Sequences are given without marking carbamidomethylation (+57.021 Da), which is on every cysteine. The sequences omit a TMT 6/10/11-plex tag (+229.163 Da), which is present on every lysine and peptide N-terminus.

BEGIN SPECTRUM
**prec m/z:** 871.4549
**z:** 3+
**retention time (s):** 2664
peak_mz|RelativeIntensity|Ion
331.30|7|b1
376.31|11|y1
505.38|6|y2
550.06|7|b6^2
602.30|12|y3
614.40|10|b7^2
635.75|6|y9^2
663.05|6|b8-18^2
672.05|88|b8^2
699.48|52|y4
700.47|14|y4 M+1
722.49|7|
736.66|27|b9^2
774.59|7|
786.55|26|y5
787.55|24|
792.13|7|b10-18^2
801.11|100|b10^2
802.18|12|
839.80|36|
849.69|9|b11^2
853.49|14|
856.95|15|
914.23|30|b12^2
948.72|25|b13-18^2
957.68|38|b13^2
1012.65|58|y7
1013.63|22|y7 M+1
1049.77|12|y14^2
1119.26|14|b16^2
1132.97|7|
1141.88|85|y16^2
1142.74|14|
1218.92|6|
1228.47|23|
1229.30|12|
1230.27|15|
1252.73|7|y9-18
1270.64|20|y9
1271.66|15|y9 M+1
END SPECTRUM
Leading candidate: TPSPKEEDEEPESPPEK
Reliability: 0.99
Elemental formula: C105[13C]12H185N22[15N]3O41; Mass error: -1.7 ppm; Share of listed intensity explained: 79%; Bond coverage: 13 of 16; Protein: Nuclear ubiquitous casein and cyclin-dependent kinase substrate 1 (NUCKS1, Q9H1E3); Position in protein: 202-218; Organism: Homo sapiens; Precursor neutral mass: 2611.343 Da; Stretches of unproven order: P2-S3, P4-E6

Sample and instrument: The origin of the sample is Homo sapiens. The sample: fraction: 5. Digestion protease: trypsin. Run on Orbitrap Fusion Lumos, fragmented with CID. Fragment m/z values are accurate only to about 0.5.